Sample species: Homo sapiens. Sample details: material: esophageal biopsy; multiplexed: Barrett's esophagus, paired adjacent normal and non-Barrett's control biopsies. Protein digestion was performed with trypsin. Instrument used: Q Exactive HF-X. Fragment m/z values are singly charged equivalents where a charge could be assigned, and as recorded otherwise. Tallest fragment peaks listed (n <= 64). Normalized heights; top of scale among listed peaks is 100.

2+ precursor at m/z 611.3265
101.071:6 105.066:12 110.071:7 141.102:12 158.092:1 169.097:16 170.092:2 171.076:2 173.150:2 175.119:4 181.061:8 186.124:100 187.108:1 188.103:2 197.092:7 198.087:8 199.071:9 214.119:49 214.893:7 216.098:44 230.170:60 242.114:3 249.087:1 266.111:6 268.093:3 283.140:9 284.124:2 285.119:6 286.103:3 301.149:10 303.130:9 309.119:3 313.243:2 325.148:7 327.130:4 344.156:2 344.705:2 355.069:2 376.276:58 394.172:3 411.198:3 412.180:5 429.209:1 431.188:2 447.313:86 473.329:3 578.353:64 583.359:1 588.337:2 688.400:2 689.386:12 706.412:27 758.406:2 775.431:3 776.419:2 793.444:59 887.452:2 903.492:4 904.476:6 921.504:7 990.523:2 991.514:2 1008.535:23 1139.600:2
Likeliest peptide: NVSQSQMAK[TMT6plex] (very strong)
Elemental formula: C47[13C]4H89N14[15N]O17S | Calculated monoisotopic mass: 1220.6386 Da | Precursor error: -0.1 ppm | Bonds covered: 7 of 8 | Species: Homo sapiens | Precursor neutral mass: 1220.638 Da | Order taken from the database: N1-V2
Peak identities: 186.12 is a2, 447.31 is y2, 578.35 is y3, 230.17 is whole tag, 793.44 is y5, 376.28 is y1, 214.12 is b2, 216.10 is internal SQ, 706.41 is y4, 1008.54 is y7, 169.10 is internal VS-H2O, 689.39 is y4-NH3, 301.15 is b3, 303.13 is internal SQS, 283.14 is b3-H2O, 198.09 is internal SQ-H2O, 197.09 is b2-NH3, 921.50 is y6, 285.12 is internal SQS-H2O, 904.48 is y6-NH3, 101.07 is Imm-Q, 412.18 is b4-NH3, 903.49 is y6-H2O, 411.20 is b4-H2O, 775.43 is y5-H2O, 284.12 is b3-NH3, 188.10 is internal SQ-CO, 344.16 is internal QSQ, 776.42 is y5-NH3, 991.51 is y7-NH3, 688.40 is y4-H2O, 431.19 is internal SQSQ, 990.52 is y7-H2O, 429.21 is b4, 187.11 is internal VS